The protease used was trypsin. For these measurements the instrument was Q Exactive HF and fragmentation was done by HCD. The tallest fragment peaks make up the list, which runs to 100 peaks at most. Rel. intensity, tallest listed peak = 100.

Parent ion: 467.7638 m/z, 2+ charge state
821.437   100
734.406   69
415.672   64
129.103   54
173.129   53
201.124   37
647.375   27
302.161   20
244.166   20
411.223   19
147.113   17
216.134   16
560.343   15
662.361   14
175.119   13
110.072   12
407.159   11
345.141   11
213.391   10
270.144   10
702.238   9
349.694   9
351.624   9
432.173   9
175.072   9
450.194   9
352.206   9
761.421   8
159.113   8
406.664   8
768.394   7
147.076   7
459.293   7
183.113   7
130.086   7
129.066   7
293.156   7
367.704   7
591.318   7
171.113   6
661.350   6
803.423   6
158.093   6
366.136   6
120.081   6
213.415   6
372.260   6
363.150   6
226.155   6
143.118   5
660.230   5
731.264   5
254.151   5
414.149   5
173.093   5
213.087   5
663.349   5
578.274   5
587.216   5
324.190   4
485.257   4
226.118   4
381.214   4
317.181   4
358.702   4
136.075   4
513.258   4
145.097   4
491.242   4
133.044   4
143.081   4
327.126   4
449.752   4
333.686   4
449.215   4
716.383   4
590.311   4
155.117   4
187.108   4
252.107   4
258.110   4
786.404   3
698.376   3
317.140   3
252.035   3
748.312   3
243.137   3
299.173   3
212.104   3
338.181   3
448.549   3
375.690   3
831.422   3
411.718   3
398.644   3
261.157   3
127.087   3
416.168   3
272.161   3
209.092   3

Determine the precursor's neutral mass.
933.513 Da, calculated as (m/z − 1.00728) × 2.

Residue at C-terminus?
It is lysine (K).

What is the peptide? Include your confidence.
ISSSTSKPK
ID confidence: 0.99
Not ruled out: none close

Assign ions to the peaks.
821.437 y8 | 734.406 y7 | 129.103 y1-H2O | 173.129 a2 | 201.124 b2 | 647.375 y6 | 244.166 y2 | 411.223 y8 2+ | 147.113 y1 | 216.134 internal-SK | 560.343 y5 | 270.144 b3-H2O | 175.072 internal-SS | 147.076 internal-SS-CO | 459.293 y4 | 183.113 b2-H2O | 130.086 y1-NH3 | 367.704 y7 2+ | 803.423 y8-H2O | 372.260 y3 | 363.150 internal-SSST | 226.155 y2-H2O | 324.190 y6 2+ | 317.181 internal-TSK | 358.702 y7-H2O 2+ | 299.173 internal-TSK-H2O | 272.161 y5-NH3 2+

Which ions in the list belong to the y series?
y1, y2, y3, y4, y5, y6, y7 and y8.

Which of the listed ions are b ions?
b2.